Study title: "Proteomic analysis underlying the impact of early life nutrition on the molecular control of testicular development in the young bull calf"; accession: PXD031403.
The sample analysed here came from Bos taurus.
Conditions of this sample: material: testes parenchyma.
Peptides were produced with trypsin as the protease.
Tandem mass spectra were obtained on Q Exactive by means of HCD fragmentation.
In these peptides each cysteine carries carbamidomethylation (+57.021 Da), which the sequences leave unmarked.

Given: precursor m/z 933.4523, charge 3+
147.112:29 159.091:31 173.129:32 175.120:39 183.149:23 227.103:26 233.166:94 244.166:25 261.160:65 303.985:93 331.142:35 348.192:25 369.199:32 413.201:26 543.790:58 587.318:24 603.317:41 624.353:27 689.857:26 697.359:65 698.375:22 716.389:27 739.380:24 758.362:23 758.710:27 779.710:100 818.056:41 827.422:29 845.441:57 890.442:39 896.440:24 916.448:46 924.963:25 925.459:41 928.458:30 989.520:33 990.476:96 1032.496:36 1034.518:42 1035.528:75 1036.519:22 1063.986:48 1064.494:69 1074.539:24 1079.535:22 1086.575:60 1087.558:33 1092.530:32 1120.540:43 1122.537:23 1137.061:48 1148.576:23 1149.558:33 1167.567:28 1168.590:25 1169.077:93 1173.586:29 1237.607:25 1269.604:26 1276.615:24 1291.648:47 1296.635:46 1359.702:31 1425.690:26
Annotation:
175.12: y1 +R
369.20: y3 +HG
624.35: y6 +AAI
890.44: y8 +HE
989.52: y9 +V
1086.58: y10 +P
543.79: y10^2+
587.32: y11^2+ +S
1359.70: y12 +W
990.48: y18^2+
1063.99: y19^2+ +M[Oxidation]
1120.54: y20^2+ +L
1169.08: y21^2+ +P
1269.60: y23^2+ +SN
261.16: b2 +LF
348.19: b3 +S
1237.61: b11
1137.06: y21-64^2+
233.17: a2
159.09: immonium W
1064.49: y19^2+ 13C
Candidate: LFSNPLM[Oxidation]GDFVSDWSPVHEAAIHGR, 99%
Mods: oxidation on M7
Formula: C126H184N34O37S
Monoisotopic mass: 2797.3282 Da
Share of listed intensity explained: 40%
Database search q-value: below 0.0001
Species: Bos taurus
Precursor neutral mass: 2797.335 Da
Stretches of unproven order: L1-F2, G8-V11, S12-D13, H18-E19, A20-I22, H23-G24